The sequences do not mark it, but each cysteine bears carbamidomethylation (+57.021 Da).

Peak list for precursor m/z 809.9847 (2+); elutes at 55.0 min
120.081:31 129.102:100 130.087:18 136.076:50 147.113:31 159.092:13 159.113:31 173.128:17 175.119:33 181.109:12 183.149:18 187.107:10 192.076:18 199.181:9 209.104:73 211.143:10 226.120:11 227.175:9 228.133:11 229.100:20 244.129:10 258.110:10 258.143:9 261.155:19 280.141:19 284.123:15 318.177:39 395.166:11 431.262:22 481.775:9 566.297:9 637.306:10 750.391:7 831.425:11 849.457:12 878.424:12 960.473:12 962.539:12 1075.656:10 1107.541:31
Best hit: AHADKNIVIILIGNK
Reliability: 99%
Modified residues: none
Chemical formula: C73H127N21O20
Monoisotopic mass: 1617.9566 Da
Error: -1.1 ppm
Matched intensity: 50%
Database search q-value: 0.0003
Order not shown by the fragments: A1-H2, K5-N6
Peak identities:
- 147.113: y1+ +K
- 261.155: y2+ +N
- 318.177: y3+ +G
- 431.262: y4+ +I
- 209.104: b2+ +AH
- 280.141: b3+ +A
- 395.166: b4+ +D
- 637.306: b6+ +KN
- 750.391: b7+ +I
- 849.457: b8+ +V
- 962.539: b9+ +I
- 481.775: b9++
- 129.102: y1-H2O+
- 130.087: y1-NH3+
- 244.129: y2-NH3+
- 181.109: a2+

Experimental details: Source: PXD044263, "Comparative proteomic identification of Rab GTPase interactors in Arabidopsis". Organism: Arabidopsis thaliana. The sample: strain: Col-0; material: roots; treatment: naphthyl acetic acid; dose: 5 µM; time: 3 days after treatment (17 days growth); medium: 0.3x Murashige and Skoog, 1% sucrose, liquid; extract: anti-GFP co-immunoprecipitation of crosslinked microsomes. enzyme=trypsin. The instrument was Q Exactive.